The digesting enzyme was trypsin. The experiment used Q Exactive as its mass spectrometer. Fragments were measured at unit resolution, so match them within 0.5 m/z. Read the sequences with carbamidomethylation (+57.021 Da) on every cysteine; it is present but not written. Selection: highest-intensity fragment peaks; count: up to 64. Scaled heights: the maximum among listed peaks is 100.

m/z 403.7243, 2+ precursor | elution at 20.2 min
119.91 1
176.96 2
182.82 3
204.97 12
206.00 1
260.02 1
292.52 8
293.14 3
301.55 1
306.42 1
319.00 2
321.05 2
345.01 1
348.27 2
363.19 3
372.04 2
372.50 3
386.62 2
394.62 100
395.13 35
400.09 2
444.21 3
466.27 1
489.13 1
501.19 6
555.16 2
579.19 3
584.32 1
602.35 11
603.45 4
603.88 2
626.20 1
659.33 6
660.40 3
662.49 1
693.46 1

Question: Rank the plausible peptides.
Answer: FGTGPLSK - 0.99

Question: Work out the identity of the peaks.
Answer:
m/z 444.21: y4
m/z 501.19: y5
m/z 602.35: y6
m/z 659.33: y7
m/z 204.97: b2
m/z 363.19: b4
m/z 292.52: y6-H2O 2+
m/z 394.62: parent-H2O 2+
m/z 603.45: y6 13C

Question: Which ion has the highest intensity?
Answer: The peak at m/z 394.62 belongs to parent-H2O 2+, i.e. the whole peptide after loss of water.

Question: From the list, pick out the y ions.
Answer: y4, y5, y6 and y7.

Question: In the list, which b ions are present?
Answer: b2 and b4.